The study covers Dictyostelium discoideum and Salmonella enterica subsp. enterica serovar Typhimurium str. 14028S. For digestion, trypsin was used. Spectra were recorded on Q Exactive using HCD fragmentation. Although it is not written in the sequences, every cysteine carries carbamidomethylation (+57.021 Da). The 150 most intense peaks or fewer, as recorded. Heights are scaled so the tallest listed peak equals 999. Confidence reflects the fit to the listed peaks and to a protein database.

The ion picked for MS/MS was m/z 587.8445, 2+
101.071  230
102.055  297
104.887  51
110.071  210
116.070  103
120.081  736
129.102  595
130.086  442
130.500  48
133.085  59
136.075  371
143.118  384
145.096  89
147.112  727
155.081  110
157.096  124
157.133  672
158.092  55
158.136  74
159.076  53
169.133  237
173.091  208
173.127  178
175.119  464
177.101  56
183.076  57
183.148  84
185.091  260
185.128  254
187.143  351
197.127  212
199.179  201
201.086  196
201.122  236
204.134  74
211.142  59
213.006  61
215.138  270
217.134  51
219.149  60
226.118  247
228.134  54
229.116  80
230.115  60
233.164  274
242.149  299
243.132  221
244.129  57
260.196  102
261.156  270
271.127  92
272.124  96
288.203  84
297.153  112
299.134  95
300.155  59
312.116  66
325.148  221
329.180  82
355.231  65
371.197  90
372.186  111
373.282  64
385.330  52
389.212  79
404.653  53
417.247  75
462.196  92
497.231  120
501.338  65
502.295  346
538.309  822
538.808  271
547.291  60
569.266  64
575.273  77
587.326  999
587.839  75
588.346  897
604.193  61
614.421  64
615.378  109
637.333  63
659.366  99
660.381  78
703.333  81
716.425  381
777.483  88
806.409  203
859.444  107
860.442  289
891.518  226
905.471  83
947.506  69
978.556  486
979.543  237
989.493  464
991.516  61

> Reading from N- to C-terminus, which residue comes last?
Lysine, K.

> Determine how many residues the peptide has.
It has 10 residues.

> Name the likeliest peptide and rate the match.
VPSNYLQLIK, 99%

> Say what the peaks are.
imm(Q) 101.071, y1-H2O 129.102, y1-NH3 130.086, imm(Y) 136.075, y1 147.112, a2 169.133, b2 197.127, y2 260.196, internal PSN 299.134, internal LQL 355.231, y3 373.282, internal PSNY 462.196, y4 501.338, y9(2+) 538.309, y9(2+) iso1 538.808, prec(2+) 587.839, y5 614.421, internal PSNYLQ 703.333, y6 777.483, y7 891.518, y8 978.556